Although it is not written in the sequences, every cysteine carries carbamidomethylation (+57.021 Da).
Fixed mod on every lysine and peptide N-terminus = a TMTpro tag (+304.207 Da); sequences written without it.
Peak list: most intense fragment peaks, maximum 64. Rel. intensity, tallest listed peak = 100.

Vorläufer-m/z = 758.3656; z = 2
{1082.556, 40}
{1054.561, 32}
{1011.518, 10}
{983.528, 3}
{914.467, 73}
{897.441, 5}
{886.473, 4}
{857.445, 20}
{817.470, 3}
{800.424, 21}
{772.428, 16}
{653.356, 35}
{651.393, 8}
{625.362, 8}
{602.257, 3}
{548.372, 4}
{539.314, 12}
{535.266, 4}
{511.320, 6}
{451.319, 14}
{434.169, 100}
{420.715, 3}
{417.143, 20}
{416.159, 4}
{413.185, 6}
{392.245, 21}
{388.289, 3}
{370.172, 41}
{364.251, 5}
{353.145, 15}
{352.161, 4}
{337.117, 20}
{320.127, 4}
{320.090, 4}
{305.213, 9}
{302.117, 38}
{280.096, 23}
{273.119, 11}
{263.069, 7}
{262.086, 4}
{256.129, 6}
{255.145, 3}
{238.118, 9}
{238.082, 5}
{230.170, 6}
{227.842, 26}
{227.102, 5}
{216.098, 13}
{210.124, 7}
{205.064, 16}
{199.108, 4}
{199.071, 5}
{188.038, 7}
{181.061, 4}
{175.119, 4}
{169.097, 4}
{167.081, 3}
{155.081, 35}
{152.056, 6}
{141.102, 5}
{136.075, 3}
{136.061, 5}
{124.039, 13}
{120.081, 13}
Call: SFNFGGPAPGM(ox)N
P(correct): 99%
PTMs: oxidation on M11 | Precursor mass error: +1.2 ppm | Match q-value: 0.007 | Organism: Homo sapiens | Precursor neutral mass: 1514.717 Da | Specificity: one end was not made by the enzyme | Residues whose order the peaks leave open: M11-N12
Fragment ions: imm F = 120.081, PA-28 internal = 141.102, GP internal = 155.081, PA internal = 169.097, GM(ox) internal = 205.064, y2-64 = 216.098, y2-18 = 262.086, y2-17 = 263.069, y3-64 = 273.119, y2 = 280.096, PGM(ox) internal = 302.117, intact tag = 305.213, y3-17 = 320.090, y3 = 337.117, a1 = 364.251, y4-64 = 370.172, b1 = 392.245, y4-18 = 416.159, y4-17 = 417.143, y4 = 434.169, a2 = 511.320, b2 = 539.314, y6 = 602.257, a3 = 625.362, b3 = 653.356, a4 = 772.428, b4 = 800.424, b5 = 857.445, a6 = 886.473, b6-17 = 897.441, b6 = 914.467, a7 = 983.528, b7 = 1011.518, a8 = 1054.561, b8 = 1082.556

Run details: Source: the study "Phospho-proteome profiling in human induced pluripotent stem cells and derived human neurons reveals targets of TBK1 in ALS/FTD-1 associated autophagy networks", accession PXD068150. Source organism: Homo sapiens. The sample: method: TMTpro 18-plex, Orbitrap HCD MS2. Enzyme: trypsin. The fragments were produced by HCD.